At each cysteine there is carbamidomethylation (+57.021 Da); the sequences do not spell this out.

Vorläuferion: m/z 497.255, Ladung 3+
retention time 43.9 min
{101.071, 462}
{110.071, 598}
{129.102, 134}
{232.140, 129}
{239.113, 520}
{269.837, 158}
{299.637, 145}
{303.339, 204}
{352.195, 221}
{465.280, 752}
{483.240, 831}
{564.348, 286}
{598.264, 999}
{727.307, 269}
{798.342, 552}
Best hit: HTLIVQAEDGGHGR 99%
Molecular formula: C62H100N22O21; Calculated monoisotopic mass: 1488.7433 Da; Backbone bonds with an ion: 9 of 13
Interpreted peaks: 232.140 y2 +GR; 483.240 y5 +GGH; 598.264 y6 +D; 299.637 y6 2+; 727.307 y7 +E; 798.342 y8 +A; 239.113 b2 +HT; 352.195 b3 +L; 465.280 b4 +I; 564.348 b5 +V; 101.071 Imm-Q; 110.071 Imm-H

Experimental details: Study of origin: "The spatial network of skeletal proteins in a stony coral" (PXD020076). The sample was sourced from Stylophora pistillata. Sample conditions: material: skeleton (cleaned skeletal powder); treatment: BS3 cross-linking; extract: EDTA-soluble skeletal organic matrix. Digestion: trypsin. Instrument: Q Exactive HF.